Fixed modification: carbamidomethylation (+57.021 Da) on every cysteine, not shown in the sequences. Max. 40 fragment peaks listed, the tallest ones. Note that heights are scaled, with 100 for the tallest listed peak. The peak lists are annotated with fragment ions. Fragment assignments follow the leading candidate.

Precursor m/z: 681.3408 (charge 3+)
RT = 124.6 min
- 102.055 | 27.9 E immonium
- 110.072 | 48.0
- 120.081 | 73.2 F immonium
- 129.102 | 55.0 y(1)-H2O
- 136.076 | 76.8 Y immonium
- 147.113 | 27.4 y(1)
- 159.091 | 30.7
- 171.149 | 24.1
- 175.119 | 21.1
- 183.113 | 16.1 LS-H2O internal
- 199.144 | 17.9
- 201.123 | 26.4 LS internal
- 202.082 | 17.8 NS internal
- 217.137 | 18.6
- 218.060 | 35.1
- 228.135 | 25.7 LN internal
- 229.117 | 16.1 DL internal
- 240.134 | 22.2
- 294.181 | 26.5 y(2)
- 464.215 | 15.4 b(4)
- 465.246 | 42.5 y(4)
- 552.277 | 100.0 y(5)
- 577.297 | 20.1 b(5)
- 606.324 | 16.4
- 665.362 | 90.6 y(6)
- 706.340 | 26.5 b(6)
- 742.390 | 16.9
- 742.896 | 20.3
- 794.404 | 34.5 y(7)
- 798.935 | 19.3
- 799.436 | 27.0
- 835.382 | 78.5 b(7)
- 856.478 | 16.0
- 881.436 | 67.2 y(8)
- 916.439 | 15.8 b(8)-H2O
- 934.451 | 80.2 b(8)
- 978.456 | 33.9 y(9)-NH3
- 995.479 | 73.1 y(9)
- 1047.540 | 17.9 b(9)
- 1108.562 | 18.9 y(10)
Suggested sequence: YGKDLEEVLNSELSGNFK
Posterior probability: 99%
Alternatives: nothing close
Mods: none
Elemental formula: C90H140N22O32
Precursor error: +0.1 ppm
Matched intensity: 77%
Backbone bonds with an ion: 13 of 17
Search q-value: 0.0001
Organism: Mus musculus
Observed mass: 2041.001 Da
Residues whose order the peaks leave open: Y1-D4, G15-N16

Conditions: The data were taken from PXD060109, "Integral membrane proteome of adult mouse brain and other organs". organism=Mus musculus. Experimental condition: genotype: wild type; material: intestine; extract: integral membrane fraction (carbonate-extracted); time: adult. Proteins were proteolysed with trypsin.